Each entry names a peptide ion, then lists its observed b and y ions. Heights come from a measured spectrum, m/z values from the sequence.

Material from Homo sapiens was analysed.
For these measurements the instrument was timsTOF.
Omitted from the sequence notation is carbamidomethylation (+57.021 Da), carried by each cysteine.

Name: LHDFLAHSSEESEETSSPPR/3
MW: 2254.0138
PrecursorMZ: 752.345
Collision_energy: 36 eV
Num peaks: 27
369.224 355 y3
417.716 479 b7^2
456.257 325 y4
461.233 414 b8^2
504.749 698 b9^2
513.246 532 b4
543.289 254 y5
569.270 733 b10^2
626.330 544 b5
633.791 544 b11^2
644.336 355 y6
677.307 236 b12^2
697.367 242 b6
741.828 508 b13^2
773.379 360 y7
779.834 502 y14^2
806.350 53 b14^2
815.353 999 y15^2
834.426 207 b7
856.874 461 b15^2
902.421 301 y8
943.906 248 b17^2
945.429 290 y17^2
989.453 142 y9
1002.943 485 y18^2
1071.472 296 y19^2
1334.571 154 y12

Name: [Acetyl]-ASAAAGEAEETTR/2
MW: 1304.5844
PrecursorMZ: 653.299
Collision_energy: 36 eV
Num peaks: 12
201.087 236 b2
272.124 348 b3
343.161 434 b4
377.214 463 y3
414.198 304 b5
506.257 338 y4
635.299 53 y5
706.337 468 y6
835.379 193 y7
892.401 999 y8
963.438 444 y9
1034.475 174 y10

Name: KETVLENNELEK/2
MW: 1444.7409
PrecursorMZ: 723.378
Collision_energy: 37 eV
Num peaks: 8
359.193 999 b3
389.239 590 y3
700.388 363 b6
746.368 454 y6
875.411 624 y7
1087.563 772 y9
1188.611 681 y10
1317.653 454 y11